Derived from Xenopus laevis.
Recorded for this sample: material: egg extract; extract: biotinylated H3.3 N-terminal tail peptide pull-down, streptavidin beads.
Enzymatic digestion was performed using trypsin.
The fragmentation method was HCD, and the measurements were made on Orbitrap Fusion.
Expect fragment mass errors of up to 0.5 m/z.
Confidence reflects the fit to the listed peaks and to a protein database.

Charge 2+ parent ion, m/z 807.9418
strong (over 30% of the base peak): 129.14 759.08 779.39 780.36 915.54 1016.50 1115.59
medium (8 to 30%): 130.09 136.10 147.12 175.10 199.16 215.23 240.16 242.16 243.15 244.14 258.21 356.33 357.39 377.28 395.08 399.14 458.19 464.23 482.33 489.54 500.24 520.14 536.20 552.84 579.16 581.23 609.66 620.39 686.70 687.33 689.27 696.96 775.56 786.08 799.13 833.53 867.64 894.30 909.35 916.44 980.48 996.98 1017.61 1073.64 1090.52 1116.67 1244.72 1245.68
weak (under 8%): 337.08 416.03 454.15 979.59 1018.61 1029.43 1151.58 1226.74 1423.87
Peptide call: ELKEVTPEALQMVK
Confidence: 99%
PTMs: none; Calculated monoisotopic mass: 1613.8698 Da; Error: -0.5 ppm; Explained intensity: 49%; Cleavages seen: 8 of 13; Precursor neutral mass: 1613.869 Da
Assignments:
129.14 y1-H2O
779.39 b7-H2O
1016.50 y9
915.54 y8
1115.59 y10
1244.72 y11
799.13 prec-H2O++
1245.68 y11 iso1
916.44 y8 iso1
1116.67 y10 iso1
215.23 a2
147.12 y1
500.24 b4
243.15 b2
1017.61 y9 iso1
689.27 y6
980.48 b9-NH3
458.19 y8++
377.28 y3
482.33 b4-H2O
979.59 b9-H2O
1226.74 y11-H2O